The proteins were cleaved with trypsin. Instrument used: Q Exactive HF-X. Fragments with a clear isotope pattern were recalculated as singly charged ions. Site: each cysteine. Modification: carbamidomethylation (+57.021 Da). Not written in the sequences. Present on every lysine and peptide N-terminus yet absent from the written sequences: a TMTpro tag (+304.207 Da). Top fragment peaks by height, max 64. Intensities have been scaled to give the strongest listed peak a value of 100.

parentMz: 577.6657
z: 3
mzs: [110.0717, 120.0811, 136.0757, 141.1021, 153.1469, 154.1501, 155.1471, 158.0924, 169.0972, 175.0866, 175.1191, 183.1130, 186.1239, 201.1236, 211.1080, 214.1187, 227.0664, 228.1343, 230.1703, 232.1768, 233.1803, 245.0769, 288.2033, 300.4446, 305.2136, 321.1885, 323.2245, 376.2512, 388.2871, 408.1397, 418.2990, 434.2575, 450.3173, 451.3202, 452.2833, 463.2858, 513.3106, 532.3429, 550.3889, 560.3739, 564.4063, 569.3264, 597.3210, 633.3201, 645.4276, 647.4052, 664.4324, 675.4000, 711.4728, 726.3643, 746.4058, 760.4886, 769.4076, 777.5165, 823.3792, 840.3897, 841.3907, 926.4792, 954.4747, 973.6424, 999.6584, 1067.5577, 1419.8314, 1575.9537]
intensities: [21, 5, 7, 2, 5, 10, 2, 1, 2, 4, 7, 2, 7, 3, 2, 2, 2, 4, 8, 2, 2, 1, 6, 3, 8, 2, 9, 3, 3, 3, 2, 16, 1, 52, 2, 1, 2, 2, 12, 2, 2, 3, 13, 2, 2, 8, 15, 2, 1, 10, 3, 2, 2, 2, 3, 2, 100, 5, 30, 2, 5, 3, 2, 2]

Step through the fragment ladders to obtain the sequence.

The 3+ precursor ion, m/z 577.6657, has neutral mass 1729.975 Da.

y series, read from the C-terminus, beginning at water plus a proton (19.018):
y1 451.3202: +432.3024 = K(+304.21)
y2 550.3889: +99.0687 = V
y3 664.4324: +114.0435 = N
y4 777.5165: +113.0841 = L/I
The whole peptide (MH+) lies 953.47 above the last y ion, matching a stretch of undetermined residues

b series, reading in from the N-terminus, initial value a proton (1.007):
b1 434.2575: +433.2502 = E with the terminal +304.21
b2 597.3210: +163.0635 = Y
b3 726.3643: +129.0433 = a gap consistent with E
b4 841.3907: +115.0264 = D
b5 954.4747: +113.0840 = L/I
b6 1067.5577: +113.0830 = L/I
Going from the last b ion to the whole peptide (MH+ minus water): 645.41 = a stretch of undetermined residues

So far the sequence reads EY[129.0433]DLLNVK, with masses in place of the unread parts. L stands for leucine or isoleucine, which have the same mass.

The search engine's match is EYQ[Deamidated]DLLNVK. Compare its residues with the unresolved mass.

Q[Deamidated] accounts for the 129.0433 gap (calc. 129.043).
The peptide's calculated mass is 1729.975 Da.

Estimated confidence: 99%
Fragment matches: y1 = 451.3202, y2 = 550.3889, y3 = 664.4324, y4 = 777.5165, b1 = 434.2575, b2 = 597.3210, b3 = 726.3643, b4 = 841.3907, b5 = 954.4747, b6 = 1067.5577, y3-NH3 = 647.4052, y4-NH3 = 760.4886, b4-H2O = 823.3792, a2 = 569.3264, a5 = 926.4792, int(NV-CO) = 186.1239, int(NV) = 214.1187, int(LN) = 228.1343, int(Q[Deamidated]D) = 245.0769, int(YQ[Deamidated]D) = 408.1397, imm. Y = 136.0757, intact tag = 305.2136